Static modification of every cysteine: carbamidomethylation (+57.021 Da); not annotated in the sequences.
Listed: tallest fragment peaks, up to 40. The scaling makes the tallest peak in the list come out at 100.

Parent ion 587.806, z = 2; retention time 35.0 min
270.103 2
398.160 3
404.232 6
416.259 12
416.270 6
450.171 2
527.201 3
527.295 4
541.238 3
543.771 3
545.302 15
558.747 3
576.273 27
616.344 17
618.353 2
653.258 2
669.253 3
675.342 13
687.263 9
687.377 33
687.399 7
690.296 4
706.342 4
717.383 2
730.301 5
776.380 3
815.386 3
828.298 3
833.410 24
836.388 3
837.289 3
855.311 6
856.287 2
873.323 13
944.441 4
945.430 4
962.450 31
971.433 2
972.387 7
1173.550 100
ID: VIEGTVGDQTR
Match confidence: 99%
Elemental formula: C48H83N15O19; Calculated monoisotopic mass: 1173.5990 Da; Bonds covered: 5 of 10; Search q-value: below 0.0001; Measured neutral mass: 1173.597 Da; Stretches of unproven order: V1-I2, G7-R11
Assigned peaks:
y5 576.273
y6 675.342
y7 776.380
y8 833.410
y9-H2O 944.441
y9-NH3 945.430
y9 962.450

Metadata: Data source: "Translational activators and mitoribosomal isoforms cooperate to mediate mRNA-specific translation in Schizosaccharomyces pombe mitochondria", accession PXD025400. This one is from Schizosaccharomyces pombe 927. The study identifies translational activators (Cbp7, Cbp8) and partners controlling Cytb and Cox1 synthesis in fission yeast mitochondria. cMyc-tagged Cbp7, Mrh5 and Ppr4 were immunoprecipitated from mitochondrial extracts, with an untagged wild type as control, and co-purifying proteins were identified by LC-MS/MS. Experimental condition: material: mitochondria; extract: anti-cMyc immunoprecipitate. Digestion: trypsin. MS used: timsTOF Pro.